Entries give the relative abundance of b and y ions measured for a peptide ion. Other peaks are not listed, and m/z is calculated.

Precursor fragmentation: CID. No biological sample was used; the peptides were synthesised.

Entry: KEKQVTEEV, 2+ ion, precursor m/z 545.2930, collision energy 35
- 247.129	38 y2
- 258.145	10 b2
- 307.187	1 b5^2+
- 357.711	19 b6^2+
- 376.171	5 y3
- 386.240	23 b3
- 416.724	10 y7^2+
- 422.232	17 b7^2+
- 477.219	81 y4
- 481.245	9 y8^2+
- 486.753	100 b8^2+
- 514.298	76 b4
- 576.288	9 y5
- 613.367	69 b5
- 704.346	31 y6
- 714.414	37 b6
- 832.441	40 y7
- 843.457	98 b7
- 961.484	29 y8
- 972.500	10 b8

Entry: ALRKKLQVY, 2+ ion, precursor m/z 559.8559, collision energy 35
- 182.081	3 y1
- 185.128	1 b2
- 235.166	1 b4^2+
- 281.150	2 y2
- 299.213	1 b5^2+
- 325.697	1 y5^2+
- 341.230	4 b3
- 355.755	1 b6^2+
- 389.745	1 y6^2+
- 409.208	1 y3
- 419.785	10 b7^2+
- 467.795	2 y7^2+
- 469.319	100 b8^2+
- 469.325	100 b4
- 522.292	1 y4
- 524.337	1 y8^2+
- 597.419	6 b5
- 650.387	2 y5
- 710.504	5 b6
- 778.482	2 y6
- 838.562	5 b7
- 934.583	1 y7
- 937.631	1 b8

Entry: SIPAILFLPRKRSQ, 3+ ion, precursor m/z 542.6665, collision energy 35
- 201.123	6 b2
- 234.108	1 y2
- 298.176	1 b3
- 369.213	1 b4
- 386.233	2 y6^2+
- 390.210	1 y3
- 442.775	3 y7^2+
- 482.297	1 b5
- 516.309	3 y8^2+
- 518.305	1 y4
- 572.851	4 y9^2+
- 595.381	1 b6
- 618.895	1 b11^2+
- 629.393	7 y10^2+
- 664.912	4 y11^2+
- 674.406	1 y5
- 696.946	1 b12^2+
- 713.438	100 y12^2+
- 740.462	1 b13^2+
- 742.450	1 b7
- 769.980	1 y13^2+
- 855.534	1 b8
- 884.542	1 y7
- 952.587	1 b9

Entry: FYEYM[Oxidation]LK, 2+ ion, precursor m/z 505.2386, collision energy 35
- 147.113	1 y1
- 260.197	1 y2
- 285.651	1 y4^2+
- 311.139	27 b2
- 350.173	1 y5^2+
- 407.232	3 y3
- 431.704	3 y6^2+
- 440.182	8 b3
- 570.296	23 y4
- 603.245	1 b4
- 699.338	100 y5
- 750.280	1 b5
- 862.401	13 y6
- 863.364	7 b6

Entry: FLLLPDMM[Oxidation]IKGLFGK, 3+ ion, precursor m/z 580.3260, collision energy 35
- 176.105	1 y3^2+
- 204.134	1 y2
- 261.158	13 y5^2+
- 261.160	13 b2
- 325.205	1 y6^2+
- 351.203	1 y3
- 374.244	11 b3
- 455.265	1 y8^2+
- 464.287	1 y4
- 487.328	8 b4
- 520.785	3 y9^2+
- 521.308	2 y5
- 584.381	1 b5
- 609.835	1 b10^2+
- 626.825	59 y11^2+
- 638.346	1 b11^2+
- 649.403	1 y6
- 683.367	29 y12^2+
- 699.408	7 b6
- 739.909	100 y13^2+
- 762.487	1 y7
- 768.422	1 b13^2+
- 796.933	5 b14^2+
- 830.448	1 b7
- 909.523	1 y8
- 977.483	1 b8
- 1040.563	1 y9
- 1090.568	1 b9
- 1155.590	1 y10
- 1252.643	1 y11
- 1275.684	1 b11
- 1365.727	1 y12

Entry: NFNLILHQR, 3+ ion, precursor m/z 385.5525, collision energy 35
- 175.119	4 y1
- 220.622	2 y3^2+
- 262.119	22 b2
- 277.164	18 y4^2+
- 303.178	2 y2
- 333.706	16 y5^2+
- 376.162	8 b3
- 390.248	4 y6^2+
- 426.740	1 b7^2+
- 440.236	5 y3
- 447.269	100 y7^2+
- 489.246	2 b4
- 490.769	1 b8^2+
- 520.804	23 y8^2+
- 553.320	7 y4
- 602.330	1 b5
- 666.405	2 y5
- 715.414	1 b6
- 893.532	1 y7

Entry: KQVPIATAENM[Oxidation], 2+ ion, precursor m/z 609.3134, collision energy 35
- 257.161	2 b2
- 280.096	16 y2
- 319.205	1 b6^2+
- 356.229	54 b3
- 405.248	1 b8^2+
- 409.139	8 y3
- 453.282	1 b4
- 469.769	1 b9^2+
- 480.176	48 y4
- 566.366	48 b5
- 581.224	34 y5
- 637.403	40 b6
- 652.261	37 y6
- 738.451	67 b7
- 765.345	3 y7
- 809.488	21 b8
- 862.398	100 y8
- 938.531	23 b9
- 961.466	5 y9
- 1052.573	13 b10
- 1089.525	1 y10

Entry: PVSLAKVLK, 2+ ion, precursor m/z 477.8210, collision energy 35
- 147.113	1 y1
- 197.128	19 b2
- 244.184	1 y4^2+
- 260.197	3 y2
- 284.160	5 b3
- 298.692	1 b6^2+
- 336.244	1 y6^2+
- 348.226	1 b7^2+
- 359.265	4 y3
- 379.760	8 y7^2+
- 397.245	2 b4
- 404.768	2 b8^2+
- 429.295	7 y8^2+
- 487.360	3 y4
- 558.397	10 y5
- 596.377	2 b6
- 671.481	7 y6
- 695.445	5 b7
- 758.513	100 y7
- 808.529	14 b8
- 857.582	7 y8

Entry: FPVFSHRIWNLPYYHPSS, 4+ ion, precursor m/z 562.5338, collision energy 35
- 193.082	1 y2
- 214.100	1 y4^2+
- 245.128	1 b2
- 290.135	3 y3
- 291.157	1 b7^3+
- 344.197	1 b3
- 358.182	1 b6^2+
- 377.164	1 y6^2+
- 390.878	1 b9^3+
- 425.690	40 y7^2+
- 427.194	2 y4
- 428.893	16 b10^3+
- 436.232	1 b7^2+
- 466.587	42 b11^3+
- 482.232	3 y8^2+
- 491.265	1 b4
- 498.938	7 b12^3+
- 511.593	1 y12^3+
- 539.254	2 y9^2+
- 553.293	9 b13^3+
- 557.279	1 y13^3+
- 578.297	1 b5
- 585.814	1 b9^2+
- 586.290	1 y14^3+
- 590.257	8 y5
- 607.647	1 b14^3+
- 632.293	1 y10^2+
- 635.313	1 y15^3+
- 642.835	100 b10^2+
- 653.334	5 b15^3+
- 668.336	5 y16^3+
- 685.684	6 b16^3+
- 688.835	1 y11^2+
- 699.378	94 b11^2+
- 700.687	29 y17^3+
- 714.695	3 b17^3+
- 715.356	2 b6
- 747.904	2 b12^2+
- 753.320	11 y6
- 766.886	1 y12^2+
- 829.436	1 b13^2+
- 835.415	1 y13^2+
- 850.373	42 y7
- 871.457	1 b7
- 910.967	2 b14^2+
- 952.466	1 y15^2+
- 963.457	1 y8
- 979.497	1 b15^2+
- 984.541	1 b8
- 1028.023	1 b16^2+
- 1077.500	1 y9
- 1284.664	1 b10
- 1397.748	1 b11